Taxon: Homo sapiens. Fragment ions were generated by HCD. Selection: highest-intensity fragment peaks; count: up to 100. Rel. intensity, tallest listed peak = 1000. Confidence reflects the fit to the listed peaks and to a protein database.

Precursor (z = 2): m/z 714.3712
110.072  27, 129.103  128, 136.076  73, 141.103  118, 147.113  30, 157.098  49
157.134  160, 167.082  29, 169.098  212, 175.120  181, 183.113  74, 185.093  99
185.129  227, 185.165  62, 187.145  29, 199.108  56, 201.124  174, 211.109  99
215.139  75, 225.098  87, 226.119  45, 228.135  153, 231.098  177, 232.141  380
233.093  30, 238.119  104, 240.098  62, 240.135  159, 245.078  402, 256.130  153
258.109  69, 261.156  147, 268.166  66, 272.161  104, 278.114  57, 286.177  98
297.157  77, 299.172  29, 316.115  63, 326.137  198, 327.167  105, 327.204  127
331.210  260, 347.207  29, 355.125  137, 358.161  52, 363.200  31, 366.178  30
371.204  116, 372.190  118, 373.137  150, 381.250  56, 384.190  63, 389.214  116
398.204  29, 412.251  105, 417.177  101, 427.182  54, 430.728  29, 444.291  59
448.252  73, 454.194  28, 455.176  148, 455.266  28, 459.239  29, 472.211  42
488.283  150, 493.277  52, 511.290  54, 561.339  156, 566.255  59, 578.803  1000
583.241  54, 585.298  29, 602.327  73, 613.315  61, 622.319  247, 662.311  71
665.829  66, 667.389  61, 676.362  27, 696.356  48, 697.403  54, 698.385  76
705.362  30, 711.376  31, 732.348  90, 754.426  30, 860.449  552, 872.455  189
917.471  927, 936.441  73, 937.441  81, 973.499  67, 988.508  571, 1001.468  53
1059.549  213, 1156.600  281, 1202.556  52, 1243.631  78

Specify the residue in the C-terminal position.
That is arginine (R).

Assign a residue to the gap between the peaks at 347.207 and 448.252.
Difference 101.045, in line with threonine (T) (residue mass 101.048).

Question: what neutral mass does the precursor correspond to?
1426.728 Da, from (m/z − 1.00728) × 2.

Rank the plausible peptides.
#1 ALSPAAGPSDLTATR (90%)

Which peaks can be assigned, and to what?
141.10: int PA-CO
157.10: int SP-CO
157.13: a2
167.08: int SP-H2O
169.10: int PA
175.12: y1
183.11: int LS-H2O
185.09: int SP
185.13: b2
187.15: int LT-CO
201.12: int LS
215.14: int LT
226.12: int AGP
238.12: int SPA-H2O
240.14: int PAA
256.13: int SPA
268.17: int LTA-H2O
272.16: b3
286.18: int LTA
297.16: int PAAG
327.17: int SPAA
347.21: y3
430.73: y8++
448.25: y4
459.24: y9++
493.28: b6-H2O
511.29: b6
561.34: y5
578.80: y12++
613.32: y13-H2O++
622.32: y13++
676.36: y6
860.45: y8
917.47: y9
988.51: y10
1059.55: y11
1156.60: y12
1243.63: y13

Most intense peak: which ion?
That's y12++ at m/z 578.803, in other words the last 12 residues (PAAGPSDLTATR), charge 2+.